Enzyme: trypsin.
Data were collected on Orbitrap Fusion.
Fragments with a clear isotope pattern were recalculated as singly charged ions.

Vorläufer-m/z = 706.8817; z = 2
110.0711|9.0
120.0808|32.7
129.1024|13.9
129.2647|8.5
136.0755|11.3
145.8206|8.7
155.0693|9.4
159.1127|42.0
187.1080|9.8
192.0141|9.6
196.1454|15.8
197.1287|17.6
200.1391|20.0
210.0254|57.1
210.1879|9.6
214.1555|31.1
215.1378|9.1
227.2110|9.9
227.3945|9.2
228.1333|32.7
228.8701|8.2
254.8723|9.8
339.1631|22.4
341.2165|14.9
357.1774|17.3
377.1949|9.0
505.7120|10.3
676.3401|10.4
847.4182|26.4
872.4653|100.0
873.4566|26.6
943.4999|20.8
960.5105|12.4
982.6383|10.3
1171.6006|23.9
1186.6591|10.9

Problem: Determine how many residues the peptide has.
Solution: 13 residues long.

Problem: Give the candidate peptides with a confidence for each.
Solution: {"QLDIAPVVAEAMR": 0.99}

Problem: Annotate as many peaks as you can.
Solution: 214.1555 -> a2, 339.1631 -> b3-H2O, 357.1774 -> b3, 377.1949 -> y3, 676.3401 -> y6, 872.4653 -> y8, 943.4999 -> y9, 1171.6006 -> y11

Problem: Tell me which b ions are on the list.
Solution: b3.

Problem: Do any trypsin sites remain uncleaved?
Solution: No missed cleavages.

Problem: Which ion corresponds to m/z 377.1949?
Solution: You are looking at y3 at m/z 377.1949, which corresponds to the last 3 residues (AMR), charge 1+.